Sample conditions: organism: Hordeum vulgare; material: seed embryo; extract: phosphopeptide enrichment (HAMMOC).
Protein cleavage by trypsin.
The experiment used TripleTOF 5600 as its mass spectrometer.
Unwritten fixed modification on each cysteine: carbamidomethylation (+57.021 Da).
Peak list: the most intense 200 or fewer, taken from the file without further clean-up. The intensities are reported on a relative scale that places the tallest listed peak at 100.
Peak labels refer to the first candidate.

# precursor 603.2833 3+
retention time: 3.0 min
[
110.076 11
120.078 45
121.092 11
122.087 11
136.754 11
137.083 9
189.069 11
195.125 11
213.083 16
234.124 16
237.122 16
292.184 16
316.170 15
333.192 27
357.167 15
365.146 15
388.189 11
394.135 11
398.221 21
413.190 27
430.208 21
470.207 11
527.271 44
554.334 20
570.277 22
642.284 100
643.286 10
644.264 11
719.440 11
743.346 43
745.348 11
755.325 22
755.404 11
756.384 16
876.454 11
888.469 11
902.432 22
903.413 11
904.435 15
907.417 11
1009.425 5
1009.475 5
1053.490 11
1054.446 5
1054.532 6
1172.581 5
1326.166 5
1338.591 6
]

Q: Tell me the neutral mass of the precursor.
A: 1806.828 Da, which is the difference m/z − 1.00728 multiplied by 3.

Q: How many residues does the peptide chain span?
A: 16 residues in total.

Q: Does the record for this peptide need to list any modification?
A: None to report.

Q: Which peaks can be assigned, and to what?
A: y3 at 333.192; y5 at 527.271; y7 at 743.346; y9 at 1053.490; b4 at 430.208; b6 at 642.284; b8 at 902.432; b12 at 1338.591; imm(F) at 120.078; b6+i at 643.286

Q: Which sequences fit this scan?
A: GTRDPDIFYTDGHGTR
Confidence: 99%
Alternative assignments: none close

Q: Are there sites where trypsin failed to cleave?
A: 1, after R3.

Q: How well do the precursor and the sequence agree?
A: The mass error is -0.3 ppm, as the calculated m/z is 603.2835.

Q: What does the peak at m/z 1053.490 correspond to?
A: That's y9 at m/z 1053.490, in other words the last 9 residues (FYTDGHGTR), charge 1+.